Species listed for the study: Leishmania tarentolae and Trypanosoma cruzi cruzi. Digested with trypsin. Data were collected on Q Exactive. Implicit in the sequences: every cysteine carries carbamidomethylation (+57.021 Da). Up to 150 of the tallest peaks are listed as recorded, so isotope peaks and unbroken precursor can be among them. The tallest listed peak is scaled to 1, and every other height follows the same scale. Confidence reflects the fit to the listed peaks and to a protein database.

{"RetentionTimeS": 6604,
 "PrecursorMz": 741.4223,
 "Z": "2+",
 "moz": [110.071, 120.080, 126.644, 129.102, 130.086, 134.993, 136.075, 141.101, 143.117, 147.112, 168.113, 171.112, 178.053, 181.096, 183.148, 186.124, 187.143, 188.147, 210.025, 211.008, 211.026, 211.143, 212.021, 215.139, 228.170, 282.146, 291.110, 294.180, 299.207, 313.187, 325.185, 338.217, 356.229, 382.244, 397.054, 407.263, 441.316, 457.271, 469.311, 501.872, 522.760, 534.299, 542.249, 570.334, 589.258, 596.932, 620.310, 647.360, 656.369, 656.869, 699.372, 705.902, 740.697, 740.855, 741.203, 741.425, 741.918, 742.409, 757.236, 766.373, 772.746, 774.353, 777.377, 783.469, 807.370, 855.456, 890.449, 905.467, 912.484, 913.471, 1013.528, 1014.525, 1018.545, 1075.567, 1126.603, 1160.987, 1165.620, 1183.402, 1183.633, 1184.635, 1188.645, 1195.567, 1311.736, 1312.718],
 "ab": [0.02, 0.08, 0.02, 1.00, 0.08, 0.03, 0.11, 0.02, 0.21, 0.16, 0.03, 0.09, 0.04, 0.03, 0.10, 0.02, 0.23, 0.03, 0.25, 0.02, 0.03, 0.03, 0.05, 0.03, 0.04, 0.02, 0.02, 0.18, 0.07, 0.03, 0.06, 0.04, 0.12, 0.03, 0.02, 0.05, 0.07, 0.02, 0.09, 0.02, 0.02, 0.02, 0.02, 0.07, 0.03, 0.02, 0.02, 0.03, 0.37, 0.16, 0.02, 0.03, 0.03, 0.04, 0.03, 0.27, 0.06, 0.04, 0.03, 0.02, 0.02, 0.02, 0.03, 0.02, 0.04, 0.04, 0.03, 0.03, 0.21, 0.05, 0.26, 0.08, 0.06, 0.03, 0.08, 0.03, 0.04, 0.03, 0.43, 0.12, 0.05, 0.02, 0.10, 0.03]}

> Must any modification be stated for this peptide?
None to report.

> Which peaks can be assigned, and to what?
  147.11 y1 +K
  294.18 y2 +F
  407.26 y3 +L
  570.33 y4 +Y
  699.37 y5 +E
  855.46 y7 +GV
  912.48 y8 +G
  1013.53 y9 +T
  1126.60 y10 +L
  1183.63 y11 +G
  1311.74 y12 +K
  656.37 y12^2+
  705.90 y13^2+ +V
  171.11 b2 +AV
  299.21 b3 +K
  356.23 b4 +G
  469.31 b5 +L
  783.47 b9
  1075.57 b11 +EY
  1188.65 b12 +L
  129.10 y1-H2O
  130.09 y1-NH3
  1165.62 y11-H2O
  647.36 y12-H2O^2+
  338.22 b4-H2O
  143.12 a2
  441.32 a5
  741.43 precursor^2+
  186.12 int KG
  187.14 int LT-CO
  215.14 int LT
  228.17 int VK
  120.08 imm(F)
  136.08 imm(Y)
  188.15 int LT-CO M+1
  656.87 y12^2+ M+1
  1014.53 y9 M+1
  1184.64 y11 M+1

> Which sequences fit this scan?
AVKGLTGGVEYLFK [99%]

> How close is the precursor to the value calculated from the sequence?
Since the calculated m/z is 741.4218, the error works out to +0.7 ppm.

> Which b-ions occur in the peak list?
b2, b3, b4, b5, b9, b11 and b12.

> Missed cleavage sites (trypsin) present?
1 skipped, after K3.